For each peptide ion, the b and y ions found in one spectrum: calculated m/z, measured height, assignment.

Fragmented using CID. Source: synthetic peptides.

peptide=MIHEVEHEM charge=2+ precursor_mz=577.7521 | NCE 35
245.132	27	b2
256.120	3	b4(2+)
279.101	31	y2
370.176	3	b6(2+)
382.191	119	b3
387.160	6	y6(2+)
416.160	92	y3
438.705	101	b7(2+)
455.690	999	y7(2+)
503.227	496	b8(2+)
511.233	94	b4
512.232	159	y8(2+)
545.202	379	y4
610.302	43	b5
644.271	120	y5
739.344	85	b6
773.313	192	y6
876.403	98	b7
910.372	175	y7
1005.446	16	b8
1023.456	20	y8

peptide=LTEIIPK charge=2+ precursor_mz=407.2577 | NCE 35
147.113	1	y1
235.670	1	y4(2+)
244.166	318	y2
344.182	50	b3
357.250	125	y3
457.266	113	b4
470.334	201	y4
570.350	125	b5
599.376	999	y5
667.403	17	b6
700.424	366	y6

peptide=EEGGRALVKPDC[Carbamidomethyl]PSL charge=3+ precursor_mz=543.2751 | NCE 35
219.134	39	y2
259.092	41	b2
300.640	2	b6(2+)
316.114	935	b3
316.187	935	y3
357.182	13	b7(2+)
373.135	66	b4
406.717	35	b8(2+)
408.700	42	y7(2+)
458.234	104	y8(2+)
470.764	176	b9(2+)
476.217	108	y4
514.776	75	y9(2+)
519.291	96	b10(2+)
529.237	77	b5
576.804	95	b11(2+)
591.244	20	y5
600.274	97	b6
628.345	3	y11(2+)
656.819	443	b12(2+)
656.856	443	y12(2+)
685.366	931	y13(2+)
688.297	376	y6
705.346	89	b13(2+)
713.358	45	b7
748.862	999	b14(2+)
749.888	237	y14(2+)
812.426	98	b8
816.392	184	y7
915.460	138	y8
940.521	3	b9
1028.544	3	y9
1152.601	6	b11

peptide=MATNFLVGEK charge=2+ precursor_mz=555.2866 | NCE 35
203.085	168	b2
273.168	12	y5(2+)
276.155	49	y2
304.133	95	b3
333.177	421	y3
418.175	54	b4
432.245	289	y4
454.248	266	y8(2+)
489.766	80	y9(2+)
545.329	639	y5
565.244	77	b5
678.328	159	b6
692.398	323	y6
777.396	165	b7
806.441	267	y7
834.418	40	b8
907.488	999	y8
963.460	127	b9
978.525	317	y9

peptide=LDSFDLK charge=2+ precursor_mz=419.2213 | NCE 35
147.113	23	y1
229.118	368	b2
260.197	323	y2
305.166	4	y5(2+)
316.150	32	b3
362.679	1	y6(2+)
375.224	32	y3
463.219	6	b4
522.292	58	y4
578.246	232	b5
609.324	999	y5
691.330	10	b6
724.351	238	y6

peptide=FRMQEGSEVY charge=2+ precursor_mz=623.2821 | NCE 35
182.081	38	y1
281.150	80	y2
304.177	36	b2
346.663	1	b5(2+)
375.174	2	b6(2+)
410.192	16	y3
418.690	11	b7(2+)
435.217	9	b3
483.211	203	b8(2+)
497.224	7	y4
532.745	999	b9(2+)
554.246	15	y5
563.276	84	b4
683.288	34	y6
692.318	83	b5
749.340	34	b6
811.347	6	y7
836.372	66	b7
942.387	39	y8
965.415	331	b8
1064.483	263	b9
1098.488	1	y9